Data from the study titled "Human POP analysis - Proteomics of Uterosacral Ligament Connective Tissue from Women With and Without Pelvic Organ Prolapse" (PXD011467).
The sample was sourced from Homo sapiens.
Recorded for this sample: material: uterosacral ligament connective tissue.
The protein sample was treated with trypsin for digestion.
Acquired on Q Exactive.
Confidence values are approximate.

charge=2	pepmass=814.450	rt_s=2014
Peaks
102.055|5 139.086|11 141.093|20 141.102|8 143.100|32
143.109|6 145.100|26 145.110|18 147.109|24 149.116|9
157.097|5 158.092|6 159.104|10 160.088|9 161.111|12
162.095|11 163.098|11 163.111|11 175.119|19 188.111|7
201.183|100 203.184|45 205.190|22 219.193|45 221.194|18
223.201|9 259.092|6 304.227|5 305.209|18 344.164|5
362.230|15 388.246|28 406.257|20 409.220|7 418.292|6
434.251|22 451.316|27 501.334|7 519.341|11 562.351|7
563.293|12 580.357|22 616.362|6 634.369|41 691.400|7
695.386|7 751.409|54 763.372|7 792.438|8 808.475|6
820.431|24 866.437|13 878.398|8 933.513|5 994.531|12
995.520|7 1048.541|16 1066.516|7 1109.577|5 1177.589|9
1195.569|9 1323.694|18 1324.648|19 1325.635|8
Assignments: 451.316 (y1 +K[+304.2054]); 580.357 (y2 +E); 695.386 (y3 +D); 808.475 (y4 +L); 994.531 (y6 +GE); 406.257 (b1 +[+304.2054]-T); 519.341 (b2 +L); 634.369 (b3 +D); 820.431 (b5 +GE); 933.513 (b6 +L); 1048.541 (b7 +D); 1177.589 (b8 +E); 562.351 (y2-H2O); 501.334 (b2-H2O); 616.362 (b3-H2O); 792.438 (a5); 102.055 (Imm-E); 305.209 (tag ion)
Top candidate: [+304.2054]-TLDGELDEK[+304.2054] (prob. 99%)
Formula: C56[13C]14H118N16[15N]2O25
Matched intensity: 25%
Bond coverage: 7 of 8
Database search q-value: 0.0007
Protein's organism: Homo sapiens
Precursor neutral mass: 1626.885 Da
Order taken from the database: G4-E5